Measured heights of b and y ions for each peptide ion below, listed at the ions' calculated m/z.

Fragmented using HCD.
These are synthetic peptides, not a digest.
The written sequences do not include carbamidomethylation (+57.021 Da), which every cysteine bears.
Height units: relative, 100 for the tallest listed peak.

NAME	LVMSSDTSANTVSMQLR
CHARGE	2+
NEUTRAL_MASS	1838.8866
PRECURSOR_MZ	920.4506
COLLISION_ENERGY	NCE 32
175.119 | 31.0% [y_1]
213.160 | 100.0% [b_2]
288.203 | 12.0% [y_2]
344.200 | 11.0% [b_3]
416.262 | 16.0% [y_3]
431.232 | 5.0% [b_4]
547.302 | 16.0% [y_4]
633.291 | 3.0% [b_6]
634.334 | 83.0% [y_5]
733.403 | 31.0% [y_6]
814.374 | 3.0% [y_15^2]
834.450 | 37.0% [y_7]
948.493 | 63.0% [y_8]
1019.530 | 60.0% [y_9]
1106.562 | 73.0% [y_10]
1207.610 | 56.0% [y_11]
1322.637 | 39.0% [y_12]
1409.669 | 40.0% [y_13]
1496.701 | 52.0% [y_14]
1627.741 | 32.0% [y_15]
1726.810 | 2.0% [y_16]

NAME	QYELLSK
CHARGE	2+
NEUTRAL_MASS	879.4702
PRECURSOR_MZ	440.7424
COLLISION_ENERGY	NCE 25
147.113 | 25.0% [y_1]
234.145 | 100.0% [y_2]
292.129 | 4.0% [b_2]
347.229 | 74.0% [y_3]
376.713 | 5.0% [y_6^2]
421.172 | 3.0% [b_3]
460.313 | 55.0% [y_4]
589.356 | 67.0% [y_5]
734.372 | 4.0% [b_6]
752.419 | 16.0% [y_6]

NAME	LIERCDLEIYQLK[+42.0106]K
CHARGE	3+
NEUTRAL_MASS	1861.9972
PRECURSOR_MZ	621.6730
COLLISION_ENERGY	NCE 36
147.113 | 22.0% [y_1]
227.175 | 12.0% [b_2]
317.218 | 81.0% [y_2]
361.216 | 2.0% [y_5^2]
394.192 | 9.0% [b_6^2]
430.302 | 47.0% [y_3]
512.319 | 3.0% [b_4]
558.361 | 20.0% [y_4]
721.424 | 49.0% [y_5]
787.377 | 87.0% [b_6]
818.922 | 8.0% [y_12^2]
834.508 | 16.0% [y_6]
875.464 | 3.0% [y_13^2]
900.461 | 31.0% [b_7]
963.551 | 7.0% [y_7]
1029.503 | 100.0% [b_8]
1142.587 | 16.0% [b_9]

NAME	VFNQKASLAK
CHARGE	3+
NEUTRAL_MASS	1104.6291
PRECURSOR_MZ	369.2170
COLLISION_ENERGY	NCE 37
147.113 | 100.0% [y_1]
218.150 | 82.0% [y_2]
247.144 | 7.0% [b_2]
309.203 | 11.0% [y_6^2]
331.234 | 22.0% [y_3]
418.266 | 46.0% [y_4]
430.253 | 4.0% [y_8^2]
489.303 | 72.0% [y_5]
617.398 | 64.0% [y_6]
745.457 | 11.0% [y_7]
859.500 | 7.0% [y_8]

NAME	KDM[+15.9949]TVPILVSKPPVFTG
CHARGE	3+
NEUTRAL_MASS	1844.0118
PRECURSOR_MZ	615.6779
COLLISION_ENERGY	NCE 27
177.087 | 67.0% [y_2]
244.129 | 5.0% [b_2]
296.144 | 9.0% [b_5^2]
324.155 | 12.0% [y_3]
344.670 | 40.0% [b_6^2]
401.212 | 9.0% [b_7^2]
457.754 | 25.0% [b_8^2]
466.266 | 10.0% [y_9^2]
507.289 | 10.0% [b_9^2]
591.281 | 87.0% [b_5]
617.329 | 63.0% [y_6]
663.378 | 7.0% [b_12^2]
745.424 | 16.0% [y_7]
761.439 | 52.0% [b_14^2]
801.417 | 100.0% [b_7]
832.456 | 65.0% [y_8]
834.973 | 44.0% [b_15^2]
914.502 | 61.0% [b_8]
931.525 | 35.0% [y_9]
1013.570 | 16.0% [b_9]
1100.602 | 9.0% [b_10]

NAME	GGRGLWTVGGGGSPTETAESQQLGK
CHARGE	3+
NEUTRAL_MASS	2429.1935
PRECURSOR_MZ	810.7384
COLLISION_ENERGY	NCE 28
147.113 | 17.2% [y_1]
204.134 | 34.5% [y_2]
317.218 | 13.8% [y_3]
441.257 | 10.3% [b_5]
445.277 | 10.3% [y_4]
571.789 | 6.9% [b_13^2]
573.336 | 6.9% [y_5]
627.336 | 20.7% [b_6]
644.823 | 58.6% [y_12^2]
660.367 | 41.4% [y_6]
728.384 | 31.0% [b_7]
745.360 | 6.9% [y_15^2]
789.410 | 37.9% [y_7]
802.382 | 24.1% [y_17^2]
827.452 | 41.4% [b_8]
860.447 | 37.9% [y_8]
884.474 | 20.7% [b_9]
941.495 | 6.9% [b_10]
961.495 | 41.4% [y_9]
998.517 | 6.9% [b_11]
1055.538 | 20.7% [b_12]
1090.537 | 31.0% [y_10]
1142.570 | 100.0% [b_13]
1191.585 | 20.7% [y_11]
1288.638 | 58.6% [y_12]
1469.713 | 10.3% [b_16]

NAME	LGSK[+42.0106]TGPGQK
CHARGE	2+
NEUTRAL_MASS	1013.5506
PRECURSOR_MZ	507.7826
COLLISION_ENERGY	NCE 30
147.113 | 23.0% [y_1]
171.113 | 25.0% [b_2]
258.145 | 19.0% [b_3]
275.171 | 8.0% [y_2]
332.193 | 5.0% [y_3]
379.214 | 8.0% [y_7^2]
422.730 | 16.0% [y_8^2]
428.250 | 5.0% [b_4]
429.246 | 20.0% [y_4]
451.241 | 12.0% [y_9^2]
486.267 | 51.0% [y_5]
529.298 | 3.0% [b_5]
586.320 | 2.0% [b_6]
587.315 | 100.0% [y_6]
757.420 | 20.0% [y_7]
844.452 | 41.0% [y_8]
868.452 | 4.0% [b_9]
901.474 | 62.0% [y_9]

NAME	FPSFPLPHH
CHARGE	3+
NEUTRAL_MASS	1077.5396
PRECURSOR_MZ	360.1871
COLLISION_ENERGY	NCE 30
156.077 | 100.0% [y_1]
195.598 | 14.0% [y_3^2]
245.128 | 21.0% [b_2]
293.136 | 23.0% [y_2]
300.666 | 6.0% [y_5^2]
332.160 | 39.0% [b_3]
390.188 | 95.0% [y_3]
479.229 | 47.0% [b_4]
503.272 | 3.0% [y_4]
576.282 | 7.0% [b_5]
600.325 | 15.0% [y_5]
747.394 | 3.0% [y_6]
834.426 | 3.0% [y_7]

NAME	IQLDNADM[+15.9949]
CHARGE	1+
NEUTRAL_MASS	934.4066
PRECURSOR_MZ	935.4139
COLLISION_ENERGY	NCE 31
166.053 | 30.0% [y_1]
242.150 | 100.0% [b_2]
281.080 | 56.0% [y_2]
352.117 | 23.0% [y_3]
355.234 | 16.0% [b_3]
466.160 | 10.0% [y_4]
470.261 | 13.0% [b_4]
581.187 | 15.0% [y_5]
584.304 | 7.0% [b_5]
655.341 | 23.0% [b_6]
694.271 | 30.0% [y_6]
770.368 | 7.0% [b_7]

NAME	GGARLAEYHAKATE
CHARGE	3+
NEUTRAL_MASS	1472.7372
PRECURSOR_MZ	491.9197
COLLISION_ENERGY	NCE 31
148.060 | 54.0% [y_1]
249.108 | 18.0% [y_2]
328.180 | 7.0% [b_7^2]
328.672 | 42.0% [y_6^2]
410.203 | 46.0% [y_7^2]
448.240 | 14.0% [y_4]
478.241 | 38.0% [b_9^2]
513.759 | 15.0% [b_10^2]
519.277 | 48.0% [y_5]
526.310 | 13.0% [b_6]
577.807 | 27.0% [b_11^2]
613.325 | 45.0% [b_12^2]
655.352 | 100.0% [b_7]
656.336 | 47.0% [y_6]
663.849 | 35.0% [b_13^2]
818.416 | 55.0% [b_8]
955.474 | 4.0% [b_9]
1026.512 | 5.0% [b_10]

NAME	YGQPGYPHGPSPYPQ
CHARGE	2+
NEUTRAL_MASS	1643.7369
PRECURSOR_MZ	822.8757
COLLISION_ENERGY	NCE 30
147.076 | 17.0% [y_1]
244.129 | 100.0% [y_2]
349.151 | 2.0% [b_3]
407.193 | 3.0% [y_3]
503.225 | 3.0% [b_5]
504.245 | 2.0% [y_4]
619.783 | 3.0% [b_12^2]
648.804 | 2.0% [y_12^2]
900.400 | 3.0% [b_8]
979.463 | 4.0% [y_9]
1141.506 | 8.0% [b_11]
1142.526 | 4.0% [y_10]
1238.559 | 5.0% [b_12]
1296.601 | 7.0% [y_12]
1401.622 | 24.0% [b_13]

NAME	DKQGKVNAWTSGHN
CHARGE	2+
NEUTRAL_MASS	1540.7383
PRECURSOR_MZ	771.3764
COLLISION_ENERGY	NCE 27
133.061 | 2.0% [y_1]
244.129 | 23.0% [b_2]
270.120 | 29.0% [y_2]
327.141 | 20.0% [y_3]
372.188 | 30.0% [b_3]
414.173 | 28.0% [y_4]
429.209 | 6.0% [b_4]
515.221 | 36.0% [y_5]
557.304 | 25.0% [b_5]
585.786 | 4.0% [y_11^2]
649.815 | 37.0% [y_12^2]
656.373 | 22.0% [b_6]
701.300 | 27.0% [y_6]
705.350 | 100.0% [b_13^2]
713.863 | 65.0% [y_13^2]
770.416 | 14.0% [b_7]
841.453 | 17.0% [b_8]
886.380 | 35.0% [y_8]
985.449 | 31.0% [y_9]
1027.532 | 18.0% [b_9]
1113.544 | 6.0% [y_10]
1128.580 | 12.0% [b_10]
1170.565 | 28.0% [y_11]
1215.612 | 6.0% [b_11]
1272.633 | 10.0% [b_12]
1298.624 | 3.0% [y_12]

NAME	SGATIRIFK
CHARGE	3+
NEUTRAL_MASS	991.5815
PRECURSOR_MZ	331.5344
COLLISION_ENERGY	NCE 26
145.061 | 39.0% [b_2]
147.113 | 38.0% [y_1]
216.098 | 3.0% [b_3]
294.181 | 20.0% [y_2]
338.729 | 12.0% [y_5^2]
389.253 | 73.0% [y_6^2]
407.265 | 5.0% [y_3]
423.745 | 1.0% [b_8^2]
424.771 | 64.0% [y_7^2]
453.282 | 100.0% [y_8^2]
563.366 | 25.0% [y_4]
676.450 | 42.0% [y_5]
699.415 | 2.0% [b_7]
777.498 | 64.0% [y_6]

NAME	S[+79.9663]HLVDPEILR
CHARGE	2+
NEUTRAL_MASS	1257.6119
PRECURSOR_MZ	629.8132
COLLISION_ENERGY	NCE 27
175.119 | 7.0% [y_1]
288.203 | 1.0% [y_2]
305.065 | 23.0% [b_2]
401.287 | 5.0% [y_3]
418.149 | 19.0% [b_3]
517.217 | 10.0% [b_4]
546.314 | 6.0% [y_9^2]
627.382 | 100.0% [y_5]
632.244 | 14.0% [b_5]
742.409 | 35.0% [y_6]
841.478 | 53.0% [y_7]
954.562 | 35.0% [y_8]